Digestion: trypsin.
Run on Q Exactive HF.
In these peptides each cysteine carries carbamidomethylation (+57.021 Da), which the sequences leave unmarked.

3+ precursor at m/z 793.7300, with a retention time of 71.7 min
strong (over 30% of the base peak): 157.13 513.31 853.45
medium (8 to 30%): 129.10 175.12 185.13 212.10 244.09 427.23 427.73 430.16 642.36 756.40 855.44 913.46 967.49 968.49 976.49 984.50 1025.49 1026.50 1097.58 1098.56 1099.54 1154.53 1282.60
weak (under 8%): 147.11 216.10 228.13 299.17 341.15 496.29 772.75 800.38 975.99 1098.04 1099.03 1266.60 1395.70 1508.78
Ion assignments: a2 157.13; y1 175.12; b2 185.13; int. PN 212.10; int. NE-CO 216.10; int. LN 228.13; int. NE 244.09; b3 299.17; int. PNE 341.15; y7²⁺ 427.23; int. NEDA 430.16; y4-NH3 496.29; y4 513.31; y5 642.36; y6 756.40; y7 853.45; b9-NH3 967.49; y8 968.49; y17²⁺ 976.49; b9 984.50; y9 1025.49; b10 1097.58; y19²⁺ 1098.04; y10 1154.53; y11 1282.60; y12 1395.70; y13 1508.78
Top hit: ALNEDAEKLIQEGDPNEPQLR
Conf.: 99%
Lower-ranked matches: none
Precursor error: -1.3 ppm
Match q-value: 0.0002
Residues the ladder does not order: A1-L2, D5-K8, P18-L20